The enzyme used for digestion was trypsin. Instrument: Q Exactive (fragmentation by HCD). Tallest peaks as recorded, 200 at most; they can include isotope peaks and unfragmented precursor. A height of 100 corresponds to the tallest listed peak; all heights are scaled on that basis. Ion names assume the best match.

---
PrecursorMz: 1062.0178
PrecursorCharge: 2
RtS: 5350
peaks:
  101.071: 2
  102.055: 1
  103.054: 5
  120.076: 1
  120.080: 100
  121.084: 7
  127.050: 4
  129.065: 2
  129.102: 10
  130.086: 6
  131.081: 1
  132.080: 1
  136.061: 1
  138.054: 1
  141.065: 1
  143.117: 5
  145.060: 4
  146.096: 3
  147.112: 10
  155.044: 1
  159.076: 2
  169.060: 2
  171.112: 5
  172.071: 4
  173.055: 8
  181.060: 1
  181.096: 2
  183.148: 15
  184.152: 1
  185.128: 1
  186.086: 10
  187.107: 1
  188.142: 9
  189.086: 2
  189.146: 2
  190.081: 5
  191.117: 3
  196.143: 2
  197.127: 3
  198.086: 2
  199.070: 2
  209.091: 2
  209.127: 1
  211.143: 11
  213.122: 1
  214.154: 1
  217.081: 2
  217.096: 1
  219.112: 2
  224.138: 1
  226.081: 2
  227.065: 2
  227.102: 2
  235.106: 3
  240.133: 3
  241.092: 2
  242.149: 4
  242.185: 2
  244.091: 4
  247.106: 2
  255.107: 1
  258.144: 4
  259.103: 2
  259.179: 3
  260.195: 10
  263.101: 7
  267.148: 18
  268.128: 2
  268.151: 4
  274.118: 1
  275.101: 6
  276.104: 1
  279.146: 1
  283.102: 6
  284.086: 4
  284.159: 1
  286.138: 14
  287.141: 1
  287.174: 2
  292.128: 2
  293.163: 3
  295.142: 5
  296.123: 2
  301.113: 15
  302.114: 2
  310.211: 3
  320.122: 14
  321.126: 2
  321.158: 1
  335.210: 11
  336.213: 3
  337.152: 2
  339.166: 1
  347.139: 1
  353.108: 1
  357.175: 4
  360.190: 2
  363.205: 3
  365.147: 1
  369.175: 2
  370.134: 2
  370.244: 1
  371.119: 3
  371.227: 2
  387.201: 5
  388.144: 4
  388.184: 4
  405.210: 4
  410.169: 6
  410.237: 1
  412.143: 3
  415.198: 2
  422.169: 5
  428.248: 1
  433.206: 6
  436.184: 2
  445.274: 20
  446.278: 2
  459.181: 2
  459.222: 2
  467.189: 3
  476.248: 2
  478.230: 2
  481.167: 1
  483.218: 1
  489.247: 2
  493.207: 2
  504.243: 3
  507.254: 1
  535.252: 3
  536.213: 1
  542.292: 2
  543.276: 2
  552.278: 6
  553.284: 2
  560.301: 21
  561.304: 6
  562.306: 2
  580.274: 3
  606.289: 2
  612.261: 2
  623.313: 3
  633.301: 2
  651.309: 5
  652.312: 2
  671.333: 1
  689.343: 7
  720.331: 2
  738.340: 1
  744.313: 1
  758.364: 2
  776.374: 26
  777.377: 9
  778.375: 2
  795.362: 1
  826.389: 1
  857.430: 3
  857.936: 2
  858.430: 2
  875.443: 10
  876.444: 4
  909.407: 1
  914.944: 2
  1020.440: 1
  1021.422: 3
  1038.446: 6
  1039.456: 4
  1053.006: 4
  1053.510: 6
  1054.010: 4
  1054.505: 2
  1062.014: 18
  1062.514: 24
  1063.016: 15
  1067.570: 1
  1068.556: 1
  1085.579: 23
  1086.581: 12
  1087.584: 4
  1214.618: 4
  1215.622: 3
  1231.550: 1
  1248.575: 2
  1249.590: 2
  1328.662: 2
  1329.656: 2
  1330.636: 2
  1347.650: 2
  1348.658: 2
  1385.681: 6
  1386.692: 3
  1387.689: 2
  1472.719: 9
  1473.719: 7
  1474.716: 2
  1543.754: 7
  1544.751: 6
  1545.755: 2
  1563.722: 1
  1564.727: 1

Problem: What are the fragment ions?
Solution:
  147.11 y1
  260.20 y2
  445.27 y4
  560.30 y5
  689.34 y6
  776.37 y7
  875.44 y8
  1085.58 y10
  1214.62 y11
  1328.66 y12
  1385.68 y13
  1472.72 y14
  1543.75 y15
  857.43 y17²⁺
  914.94 y18²⁺
  295.14 b2
  410.17 b3
  467.19 b4
  580.27 b5
  651.31 b6
  738.34 b7
  795.36 b8
  909.41 b9
  1038.45 b10
  1248.58 b12
  1347.65 b13
  1563.72 b15
  129.10 y1-H2O
  130.09 y1-NH3
  242.19 y2-H2O
  370.24 y3-H2O
  371.23 y3-NH3
  428.25 y4-NH3
  543.28 y5-NH3
  671.33 y6-H2O
  758.36 y7-H2O
  1067.57 y10-H2O
  1068.56 y10-NH3
  633.30 b6-H2O
  720.33 b7-H2O
  1020.44 b10-H2O
  1021.42 b10-NH3
  1231.55 b12-NH3
  1330.64 b13-NH3
  267.15 a2
  552.28 a5
  623.31 a6
  1053.01 precursor-H2O²⁺
  1062.01 precursor²⁺
  127.05 int(SG-H2O)
  131.08 int(AS-CO)
  141.07 int(AS-H2O)
  143.12 int(GL-CO)
  145.06 int(SG)
  159.08 int(AS)
  171.11 int(GL)
  172.07 int(GN)
  173.06 int(DG)
  183.15 int(PI-CO)
  185.13 int(LA)
  186.09 int(GQ)
  187.11 int(VS)
  189.09 int(SE-CO)
  199.07 int(SE-H2O)
  209.09 int(EP-H2O)
  211.14 int(PI)
  214.15 int(QL-CO)
  217.08 int(SE)
  226.08 int(NE-H2O)
  227.10 int(EP)
  235.11 int(FD-CO)
  241.09 int(SGN-H2O)
  242.15 int(QL)
  244.09 int(NE)
  259.10 int(SGN)
  263.10 int(FD)
  283.10 int(GNE-H2O)
  286.14 int(DGL)
  301.11 int(GNE)
  310.21 int(PIV)
  320.12 int(FDG)
  357.18 int(DGLA)
  388.14 int(SGNE)
  433.21 int(FDGL)
  101.07 imm. Q
  102.06 imm. E
  120.08 imm. F
  121.08 imm. F M+1
  184.15 int(PI-CO) M+1
  268.15 a2 M+1
  287.14 int(DGL) M+1
  302.11 int(GNE) M+1
  321.13 int(FDG) M+1
  446.28 y4 M+1
  553.28 a5 M+1
  561.30 y5 M+1
  562.31 y5 M+2
  652.31 b6 M+1
  777.38 y7 M+1
  778.38 y7 M+2
  857.94 y17²⁺ M+1
  858.43 y17²⁺ M+2
  876.44 y8 M+1
  1039.46 b10 M+1
  1053.51 precursor-H2O²⁺ M+1
  1054.01 precursor-H2O²⁺ M+2
  1054.51 precursor-H2O²⁺ M+3
  1062.51 precursor²⁺ M+1
  1063.02 precursor²⁺ M+2
  1086.58 y10 M+1
  1087.58 y10 M+2
  1215.62 y11 M+1
  1329.66 y12 M+1
  1348.66 b13 M+1
  1386.69 y13 M+1
  1387.69 y13 M+2
  1473.72 y14 M+1
  1474.72 y14 M+2
  1544.75 y15 M+1
  1545.76 y15 M+2
  1564.73 b15 M+1

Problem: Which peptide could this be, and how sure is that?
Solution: FFDGLASGNEPIVSEN[Deamidated]GQLK [almost certain, 99%]

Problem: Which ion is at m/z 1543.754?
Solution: You are looking at y15 at m/z 1543.754, which corresponds to the last 15 residues (ASGNEPIVSENGQLK), charge 1+.

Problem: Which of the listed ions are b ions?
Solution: b2, b3, b4, b5, b6, b7, b8, b9, b10, b12, b13 and b15.